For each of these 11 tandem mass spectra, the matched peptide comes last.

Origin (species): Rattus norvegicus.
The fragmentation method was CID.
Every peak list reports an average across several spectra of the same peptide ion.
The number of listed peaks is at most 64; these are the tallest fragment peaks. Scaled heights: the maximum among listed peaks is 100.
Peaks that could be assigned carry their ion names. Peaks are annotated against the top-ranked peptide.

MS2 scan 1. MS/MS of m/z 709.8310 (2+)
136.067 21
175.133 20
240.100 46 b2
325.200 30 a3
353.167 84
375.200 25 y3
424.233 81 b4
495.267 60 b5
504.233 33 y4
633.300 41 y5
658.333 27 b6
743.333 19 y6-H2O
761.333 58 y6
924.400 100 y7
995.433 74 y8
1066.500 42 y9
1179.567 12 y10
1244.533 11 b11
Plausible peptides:
1. Q[-17.0265]QLAAYQEEAER (0.99)

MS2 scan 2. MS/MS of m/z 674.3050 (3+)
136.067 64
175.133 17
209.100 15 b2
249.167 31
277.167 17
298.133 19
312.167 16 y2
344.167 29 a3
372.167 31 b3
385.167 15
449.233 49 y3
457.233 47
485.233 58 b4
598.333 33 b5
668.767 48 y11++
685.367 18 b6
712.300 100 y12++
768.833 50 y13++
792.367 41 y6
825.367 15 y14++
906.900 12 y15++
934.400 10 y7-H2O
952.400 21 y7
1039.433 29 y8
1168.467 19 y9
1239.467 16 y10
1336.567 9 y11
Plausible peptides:
1. Q[-17.0265]PYLLSPAESC[+57.0215]PMDHHR (0.99)

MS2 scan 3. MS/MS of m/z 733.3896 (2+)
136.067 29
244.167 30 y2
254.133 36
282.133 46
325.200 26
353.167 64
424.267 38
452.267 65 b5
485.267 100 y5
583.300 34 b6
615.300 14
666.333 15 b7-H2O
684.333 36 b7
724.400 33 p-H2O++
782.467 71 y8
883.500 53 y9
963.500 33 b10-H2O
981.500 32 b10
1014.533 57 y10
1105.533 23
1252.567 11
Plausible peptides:
1. Q[-17.0265]GIAVMTPTVPGSPK (0.90)

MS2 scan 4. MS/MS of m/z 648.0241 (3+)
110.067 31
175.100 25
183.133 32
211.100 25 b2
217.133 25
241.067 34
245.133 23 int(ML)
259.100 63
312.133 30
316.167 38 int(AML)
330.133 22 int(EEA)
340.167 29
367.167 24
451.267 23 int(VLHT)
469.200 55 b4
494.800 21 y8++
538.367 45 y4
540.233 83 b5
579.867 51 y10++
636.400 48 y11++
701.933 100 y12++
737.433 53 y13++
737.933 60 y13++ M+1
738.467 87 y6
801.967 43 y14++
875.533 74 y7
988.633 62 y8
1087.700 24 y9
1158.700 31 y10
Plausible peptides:
1. Q[-17.0265]VEEAMLAVLHTVLLHR (0.99)

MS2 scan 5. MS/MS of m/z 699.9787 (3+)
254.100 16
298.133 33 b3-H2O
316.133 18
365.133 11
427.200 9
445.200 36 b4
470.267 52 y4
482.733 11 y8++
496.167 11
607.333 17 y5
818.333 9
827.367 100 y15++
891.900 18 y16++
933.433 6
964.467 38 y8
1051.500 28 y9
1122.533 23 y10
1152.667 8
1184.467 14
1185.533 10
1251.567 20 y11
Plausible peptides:
1. DSLEPSSMEASPEMHPPTR (0.90)

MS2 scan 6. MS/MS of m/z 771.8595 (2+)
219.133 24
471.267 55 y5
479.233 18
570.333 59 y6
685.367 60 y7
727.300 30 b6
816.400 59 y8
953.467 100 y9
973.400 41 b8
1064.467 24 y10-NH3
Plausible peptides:
1. FADQQHMDVGPAAR (0.90)

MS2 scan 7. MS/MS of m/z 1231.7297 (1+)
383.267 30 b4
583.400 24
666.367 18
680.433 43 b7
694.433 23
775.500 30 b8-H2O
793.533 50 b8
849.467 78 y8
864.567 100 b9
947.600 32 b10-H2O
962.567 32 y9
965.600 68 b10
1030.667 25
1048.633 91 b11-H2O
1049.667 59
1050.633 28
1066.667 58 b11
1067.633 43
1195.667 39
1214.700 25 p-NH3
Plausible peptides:
1. AVVLPISLATTF (0.99)

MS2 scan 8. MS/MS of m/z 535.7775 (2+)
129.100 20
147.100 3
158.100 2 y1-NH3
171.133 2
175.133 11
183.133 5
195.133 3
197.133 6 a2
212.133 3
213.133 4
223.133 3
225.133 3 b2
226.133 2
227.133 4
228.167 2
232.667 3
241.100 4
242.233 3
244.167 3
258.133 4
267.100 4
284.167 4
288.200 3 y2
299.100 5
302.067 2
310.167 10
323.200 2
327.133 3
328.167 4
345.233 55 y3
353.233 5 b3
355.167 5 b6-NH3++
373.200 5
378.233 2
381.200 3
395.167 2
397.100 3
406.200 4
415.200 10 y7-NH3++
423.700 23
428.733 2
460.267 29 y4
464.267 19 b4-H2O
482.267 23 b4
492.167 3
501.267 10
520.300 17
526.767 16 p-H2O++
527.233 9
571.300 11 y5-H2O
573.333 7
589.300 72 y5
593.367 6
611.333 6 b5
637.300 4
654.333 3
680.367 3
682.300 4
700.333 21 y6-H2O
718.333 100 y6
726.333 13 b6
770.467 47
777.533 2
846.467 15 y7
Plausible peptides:
1. Q[-17.0265]LKEEDGLR (0.99)

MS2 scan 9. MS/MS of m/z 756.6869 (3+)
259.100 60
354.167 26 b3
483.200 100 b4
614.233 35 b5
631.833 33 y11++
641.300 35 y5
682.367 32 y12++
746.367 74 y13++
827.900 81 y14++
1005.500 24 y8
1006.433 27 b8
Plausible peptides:
1. Q[-17.0265]LEEMYQTGSLNLHNQSHR (0.90)

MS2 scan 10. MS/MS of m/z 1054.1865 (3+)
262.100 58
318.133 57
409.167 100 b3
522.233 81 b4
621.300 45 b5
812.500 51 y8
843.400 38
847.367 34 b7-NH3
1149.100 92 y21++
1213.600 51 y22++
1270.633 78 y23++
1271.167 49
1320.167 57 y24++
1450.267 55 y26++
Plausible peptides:
1. TC[+57.0215]FLVNEGWSQLAAMHC[+57.0215]VMLPDLLGLGK (0.90)

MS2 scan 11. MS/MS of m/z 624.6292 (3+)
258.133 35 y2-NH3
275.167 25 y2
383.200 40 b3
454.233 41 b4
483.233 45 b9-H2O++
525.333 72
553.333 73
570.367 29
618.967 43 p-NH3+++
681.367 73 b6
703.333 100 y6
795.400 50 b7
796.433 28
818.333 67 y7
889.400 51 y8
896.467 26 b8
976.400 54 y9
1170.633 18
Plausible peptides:
1. RPEAVQNTSADPSEDQK (0.99)